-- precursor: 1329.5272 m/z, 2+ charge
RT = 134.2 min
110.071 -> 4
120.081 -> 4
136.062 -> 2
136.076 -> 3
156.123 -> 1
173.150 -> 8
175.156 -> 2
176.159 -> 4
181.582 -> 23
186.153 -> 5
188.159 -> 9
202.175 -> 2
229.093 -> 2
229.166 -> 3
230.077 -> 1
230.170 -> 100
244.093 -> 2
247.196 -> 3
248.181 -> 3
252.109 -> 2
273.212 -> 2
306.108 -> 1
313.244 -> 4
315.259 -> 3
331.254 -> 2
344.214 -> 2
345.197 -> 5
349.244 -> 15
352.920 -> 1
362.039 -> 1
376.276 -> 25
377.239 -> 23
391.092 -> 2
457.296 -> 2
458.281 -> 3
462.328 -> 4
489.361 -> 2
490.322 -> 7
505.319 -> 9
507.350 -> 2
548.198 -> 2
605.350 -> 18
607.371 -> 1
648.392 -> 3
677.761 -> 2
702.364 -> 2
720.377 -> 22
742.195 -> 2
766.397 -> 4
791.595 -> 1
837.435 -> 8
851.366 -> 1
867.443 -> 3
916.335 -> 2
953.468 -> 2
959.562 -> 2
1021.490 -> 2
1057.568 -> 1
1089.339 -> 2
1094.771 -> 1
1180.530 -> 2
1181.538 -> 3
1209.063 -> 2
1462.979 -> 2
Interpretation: [TMT6plex]-FLDDFS[Phospho]EDNM[Oxidation]S[Phospho]DAC[Carbamidomethyl]TEK[TMT6plex] 99%
Modified residues: a TMT 6/10/11-plex tag on the N-terminus, phosphorylation on S6, oxidation on M10, phosphorylation on S11, carbamidomethylation on C14 and a TMT 6/10/11-plex tag on K17 | Theoretical neutral mass: 2657.0357 Da | Mass error: +1.5 ppm | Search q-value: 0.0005 | Species: Plasmodium falciparum | Measured neutral mass: 2657.040 Da
Identified fragments:
120.081: F immonium
230.170: intact tag
349.244: a(1)
376.276: y(1)
377.239: b(1)
462.328: a(2)
490.322: b(2)
505.319: y(2)
605.350: b(3)
702.364: b(4)-H2O
720.377: b(4)
766.397: y(4)
837.435: y(5)
867.443: b(5)
1021.490: y(7)-H3PO4
1180.530: b(8)-H3PO4

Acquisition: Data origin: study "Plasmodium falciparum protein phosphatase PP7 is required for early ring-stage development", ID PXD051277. Material from Plasmodium falciparum 3D7 was analysed. enzyme=trypsin. MS instrument: Orbitrap Eclipse | fragmentation: HCD.